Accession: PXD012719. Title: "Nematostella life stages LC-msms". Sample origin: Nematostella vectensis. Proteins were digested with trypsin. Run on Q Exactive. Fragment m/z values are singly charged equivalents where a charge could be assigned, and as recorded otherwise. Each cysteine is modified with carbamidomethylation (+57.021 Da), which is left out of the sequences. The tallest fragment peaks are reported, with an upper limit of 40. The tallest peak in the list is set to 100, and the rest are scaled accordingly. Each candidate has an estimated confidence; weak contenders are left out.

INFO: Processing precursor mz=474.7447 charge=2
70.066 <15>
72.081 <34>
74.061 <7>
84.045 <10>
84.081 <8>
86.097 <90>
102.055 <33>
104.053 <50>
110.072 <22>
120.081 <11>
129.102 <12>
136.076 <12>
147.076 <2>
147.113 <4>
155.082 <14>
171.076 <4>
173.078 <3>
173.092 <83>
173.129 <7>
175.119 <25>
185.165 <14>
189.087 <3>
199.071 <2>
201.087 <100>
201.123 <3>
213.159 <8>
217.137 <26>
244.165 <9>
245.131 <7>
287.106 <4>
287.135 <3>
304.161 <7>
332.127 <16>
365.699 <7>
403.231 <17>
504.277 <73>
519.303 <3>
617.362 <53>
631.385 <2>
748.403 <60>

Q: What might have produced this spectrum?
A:
1) AEMLTVER (high)

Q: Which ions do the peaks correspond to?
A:
| m/z | ion |
|---|---|
| 72.081 | Imm-V |
| 74.061 | Imm-T |
| 84.045 | Imm-E-H2O |
| 86.097 | Imm-L/I |
| 102.055 | Imm-E |
| 104.053 | Imm-M |
| 173.092 | a2 |
| 173.129 | internal TV-CO |
| 175.119 | y1 |
| 201.087 | b2 |
| 201.123 | internal TV |
| 217.137 | internal ML-CO |
| 245.131 | internal ML |
| 287.135 | y2-NH3 |
| 304.161 | y2 |
| 332.127 | b3 |
| 365.699 | y6-H2O(2+) |
| 403.231 | y3 |
| 504.277 | y4 |
| 617.362 | y5 |
| 748.403 | y6 |

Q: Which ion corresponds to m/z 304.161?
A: m/z: 304.161 | Ion: y2 | Description: the last 2 residues (ER), charge 1+

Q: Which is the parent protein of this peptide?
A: Large ribosomal subunit protein uL4 C-terminal domain-containing protein (NEMVEDRAFT_v1g237610, A7SZ61), residues 336 to 343.

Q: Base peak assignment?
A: The peak at m/z 201.087 is b2: the first 2 residues (AE), charge 1+.

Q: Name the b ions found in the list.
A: b2 and b3.